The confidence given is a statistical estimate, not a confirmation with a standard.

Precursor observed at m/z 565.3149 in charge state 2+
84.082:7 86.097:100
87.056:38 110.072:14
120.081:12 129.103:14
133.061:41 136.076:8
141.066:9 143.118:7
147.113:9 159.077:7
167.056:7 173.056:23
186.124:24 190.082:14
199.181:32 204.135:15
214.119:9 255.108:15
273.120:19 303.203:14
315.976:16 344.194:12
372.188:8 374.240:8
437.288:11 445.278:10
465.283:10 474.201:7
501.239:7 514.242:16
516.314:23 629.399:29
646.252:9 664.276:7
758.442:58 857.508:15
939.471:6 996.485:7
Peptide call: GTNVEIAAAVGK
How sure: 99%
PTMs: none
Chemical formula: C48H84N14O17
Theoretical neutral mass: 1128.6139 Da
Backbone bonds with an ion: 10 of 11
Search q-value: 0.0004
Neutral mass: 1128.615 Da
Residues the ladder does not order: G1-T2
Interpreted peaks:
84.082:7(K-NH3 immonium) 86.097:100(L/I immonium)
87.056:38(N immonium) 110.072:14(?)
120.081:12(?) 129.103:14(y1-H2O)
133.061:41(?) 136.076:8(?)
141.066:9(b2-H2O) 143.118:7(?)
147.113:9(y1) 159.077:7(b2)
167.056:7(?) 173.056:23(?)
186.124:24(y2-H2O) 190.082:14(?)
199.181:32(?) 204.135:15(y2)
214.119:9(int(NV)) 255.108:15(b3-H2O)
273.120:19(b3) 303.203:14(y3)
315.976:16(?) 344.194:12(a4)
372.188:8(b4) 374.240:8(y4)
437.288:11(?) 445.278:10(y5)
465.283:10(?) 474.201:7(?)
501.239:7(?) 514.242:16(?)
516.314:23(y6) 629.399:29(y7)
646.252:9(?) 664.276:7(?)
758.442:58(y8) 857.508:15(y9)
939.471:6(?) 996.485:7(?)

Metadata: The sample material stems from Flavobacterium johnsoniae. Experimental condition: strain: CJ1827 (streptomycin-resistant derivative of ATCC 17061); material: cell lysate; medium: Casitone Yeast Extract (CYE); extract: anti-GFP co-immunoprecipitation after DSSO cross-linking. Digested with trypsin. Instrument for these spectra: Q Exactive Plus. The peak lists were processed by MaxQuant, which moves fragments of known charge to their 1+ m/z.